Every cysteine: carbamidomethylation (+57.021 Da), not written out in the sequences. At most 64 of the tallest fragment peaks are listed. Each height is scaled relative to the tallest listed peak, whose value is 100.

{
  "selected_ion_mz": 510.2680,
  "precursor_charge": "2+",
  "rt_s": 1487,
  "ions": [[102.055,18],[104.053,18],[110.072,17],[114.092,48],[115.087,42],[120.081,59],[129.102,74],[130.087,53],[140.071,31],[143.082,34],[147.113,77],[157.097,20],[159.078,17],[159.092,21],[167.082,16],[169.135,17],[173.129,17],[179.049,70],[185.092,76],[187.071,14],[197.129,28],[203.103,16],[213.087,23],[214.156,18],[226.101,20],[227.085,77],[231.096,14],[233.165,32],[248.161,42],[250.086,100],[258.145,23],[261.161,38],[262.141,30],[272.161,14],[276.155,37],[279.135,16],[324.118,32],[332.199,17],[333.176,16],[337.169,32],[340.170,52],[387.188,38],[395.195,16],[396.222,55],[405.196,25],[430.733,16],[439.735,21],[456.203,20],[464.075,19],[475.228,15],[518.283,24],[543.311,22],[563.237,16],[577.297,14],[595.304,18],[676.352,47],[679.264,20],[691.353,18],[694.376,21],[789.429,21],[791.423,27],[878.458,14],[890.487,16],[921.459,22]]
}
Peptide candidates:
#1 ETLSALEEK [99%]
Monoisotopic mass: 1018.5183 Da | Error: +3.1 ppm | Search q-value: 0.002 | Neutral mass: 1018.521 Da
Marked peaks: 102.055 = a1 | 129.102 = y1-H2O | 130.087 = y1-NH3 | 147.113 = y1 | 203.103 = a2 | 213.087 = b2-H2O | 231.096 = b2 | 258.145 = y2-H2O | 272.161 = int. LSA | 276.155 = y2 | 387.188 = y3-H2O | 405.196 = y3 | 518.283 = y4 | 676.352 = y6 | 789.429 = y7 | 890.487 = y8

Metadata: The protease here was trypsin. Tandem mass spectra were obtained on Q Exactive HF by means of HCD fragmentation.